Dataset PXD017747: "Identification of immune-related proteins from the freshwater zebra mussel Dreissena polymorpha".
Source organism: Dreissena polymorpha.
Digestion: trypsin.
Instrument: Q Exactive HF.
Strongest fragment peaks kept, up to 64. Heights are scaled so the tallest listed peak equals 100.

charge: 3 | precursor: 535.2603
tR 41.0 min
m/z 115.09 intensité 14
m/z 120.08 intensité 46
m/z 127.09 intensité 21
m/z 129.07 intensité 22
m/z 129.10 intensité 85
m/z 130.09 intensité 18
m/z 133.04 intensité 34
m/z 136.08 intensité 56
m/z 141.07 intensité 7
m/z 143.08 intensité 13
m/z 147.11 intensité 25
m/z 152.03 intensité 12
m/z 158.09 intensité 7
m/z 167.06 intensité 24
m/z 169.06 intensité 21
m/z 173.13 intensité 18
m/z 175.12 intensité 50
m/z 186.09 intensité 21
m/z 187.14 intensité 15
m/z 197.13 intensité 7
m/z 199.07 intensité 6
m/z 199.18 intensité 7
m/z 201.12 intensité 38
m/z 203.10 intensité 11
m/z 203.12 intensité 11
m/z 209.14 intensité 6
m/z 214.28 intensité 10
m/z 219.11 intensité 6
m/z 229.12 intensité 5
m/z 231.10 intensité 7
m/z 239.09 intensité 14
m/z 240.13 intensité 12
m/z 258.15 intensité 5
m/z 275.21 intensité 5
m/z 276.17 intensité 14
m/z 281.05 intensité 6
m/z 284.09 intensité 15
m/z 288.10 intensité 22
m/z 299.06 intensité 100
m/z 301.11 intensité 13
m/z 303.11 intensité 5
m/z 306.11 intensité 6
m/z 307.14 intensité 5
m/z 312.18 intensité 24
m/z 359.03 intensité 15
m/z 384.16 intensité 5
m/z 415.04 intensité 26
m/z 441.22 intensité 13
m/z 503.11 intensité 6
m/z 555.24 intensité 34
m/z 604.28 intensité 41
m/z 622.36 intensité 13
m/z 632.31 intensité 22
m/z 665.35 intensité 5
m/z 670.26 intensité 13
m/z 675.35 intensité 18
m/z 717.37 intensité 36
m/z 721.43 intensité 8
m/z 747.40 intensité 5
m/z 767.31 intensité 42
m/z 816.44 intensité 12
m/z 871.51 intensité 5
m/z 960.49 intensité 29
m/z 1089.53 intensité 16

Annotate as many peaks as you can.
175.12 -> y_1 +R, 312.18 -> y_2 +H, 441.22 -> y_3 +E, 604.28 -> y_4 +Y, 717.37 -> y_5 +I, 816.44 -> y_6 +V, 960.49 -> y_8 +GS, 1089.53 -> y_9 +E, 186.09 -> b_2 +GQ, 301.11 -> b_3 +D, 169.06 -> b_2-17, 284.09 -> b_3-17, 158.09 -> a_2, 136.08 -> Imm-Y

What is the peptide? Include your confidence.
GQDLTEGSVIYEHR (almost certain, 99%)

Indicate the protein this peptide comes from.
CNH domain-containing protein (DPMN_090461, A0A9D4KZR8), residues 426 to 439.

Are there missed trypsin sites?
There are none.